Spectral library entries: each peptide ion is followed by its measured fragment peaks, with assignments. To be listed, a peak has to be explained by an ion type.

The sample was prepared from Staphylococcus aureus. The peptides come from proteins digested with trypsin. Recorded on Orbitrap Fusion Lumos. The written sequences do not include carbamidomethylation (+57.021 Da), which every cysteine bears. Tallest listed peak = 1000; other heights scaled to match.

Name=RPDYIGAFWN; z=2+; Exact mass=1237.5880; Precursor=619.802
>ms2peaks
120.081: 94 "F immonium"; 133.061: 138 "y1"; 159.092: 461 "W immonium"; 254.161: 27 "b2"; 302.114: 208 "y2-NH3"; 306.161: 41 "int FW-CO"
319.141: 87 "y2"; 334.155: 53 "int FW"; 369.188: 91 "b3"; 532.252: 52 "b4"; 553.779: 28 "b9²⁺"; 702.356: 117 "b6"
745.398: 151 "a7"; 773.394: 475 "b7"; 892.466: 739 "a8"; 920.462: 1000 "b8"; 1078.546: 393 "a9"; 1106.541: 168 "b9"
Confidence: firm, 99%

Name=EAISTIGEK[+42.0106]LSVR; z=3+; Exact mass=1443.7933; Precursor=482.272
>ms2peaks
126.091: 205 "K(ac)-NH3 immonium"; 173.091: 56 "a2"; 175.118: 83 "y1"; 183.076: 53 "b2-H2O"; 187.108: 35 "int SV"; 201.086: 83 "b2"
201.123: 44 "int IS"; 274.186: 40 "y2"; 296.160: 76 "b3-H2O"; 314.170: 52 "b3"; 322.707: 50 "y5²⁺"; 357.177: 69 "int GEK[+42.0106]"
361.219: 430 "y3"; 474.304: 477 "y4"; 484.238: 52 "b5-H2O"; 644.409: 388 "y5"; 773.450: 107 "y6"; 812.462: 65 "y7-H2O"
830.473: 1000 "y7"; 943.551: 100 "y8"; 1131.643: 46 "y10"
Confidence: good, 90%

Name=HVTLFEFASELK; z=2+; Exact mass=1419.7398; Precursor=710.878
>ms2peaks
120.080: 127 "F immonium"; 129.102: 70 "y1-H2O"; 130.086: 33 "y1-NH3"; 147.112: 54 "y1"; 187.142: 31 "int TL-CO"; 209.139: 679 "a2"
215.139: 24 "int TL"; 237.134: 490 "b2"; 260.197: 79 "y2"; 277.117: 39 "int FE"; 338.180: 46 "b3"; 424.189: 41 "int FEF"
451.267: 40 "b4"; 476.273: 96 "y4"; 547.311: 81 "y5"; 598.332: 43 "b5"; 677.343: 34 "y6-NH3"; 694.376: 90 "y6"
727.371: 110 "b6"; 970.490: 208 "y8"; 1014.511: 66 "b9-H2O"; 1083.569: 95 "y9"; 1161.563: 79 "b10"; 1166.615: 59 "y10-H2O"
1184.621: 1000 "y10"; 1283.687: 323 "y11"
Confidence: firm, 99%

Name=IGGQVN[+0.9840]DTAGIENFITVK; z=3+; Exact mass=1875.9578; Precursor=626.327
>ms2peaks
120.080: 62 "F immonium"; 129.101: 51 "y1-H2O"; 130.085: 36 "y1-NH3"; 143.117: 136 "a2"; 145.097: 16 "int TA-CO"; 147.112: 127 "y1"
171.112: 83 "b2"; 173.092: 18 "int TA"; 186.087: 27 "int GQ"; 197.128: 22 "int IT-H2O"; 203.066: 18 "int N[+0.9840]D-CO"; 215.138: 28 "int IT"
226.081: 23 "int EN-H2O"; 230.113: 18 "int TAG"; 231.059: 32 "int N[+0.9840]D"; 243.107: 116 "int GGQ"; 243.133: 33 "int IE"; 244.091: 51 "int EN"
246.180: 68 "y2"; 262.118: 35 "int NF"; 314.097: 54 "int N[+0.9840]DT-H2O"; 328.200: 26 "a4"; 330.129: 25 "int VN[+0.9840]D"; 332.107: 38 "int N[+0.9840]DT"
342.176: 109 "int GGQV"; 347.228: 340 "y3"; 356.192: 130 "b4"; 373.149: 35 "int ENF-H2O"; 375.203: 27 "int NFI"; 391.160: 67 "int ENF"
403.145: 22 "int N[+0.9840]DTA"; 427.266: 46 "a5"; 438.234: 34 "b5-NH3"; 455.261: 133 "b5"; 460.312: 153 "y4"; 476.251: 31 "int NFIT"
504.242: 27 "int IENF"; 607.382: 131 "y5"; 685.315: 76 "b7"; 721.424: 452 "y6"; 768.349: 155 "b8-H2O"; 786.361: 131 "b8"
832.456: 94 "y7-H2O"; 839.393: 25 "b9-H2O"; 850.466: 1000 "y7"; 896.413: 99 "b10-H2O"; 897.397: 57 "b10-NH3"; 914.420: 207 "b10"
963.551: 58 "y8"; 1020.573: 528 "y9"; 1091.604: 76 "y10"
Confidence: good, 95%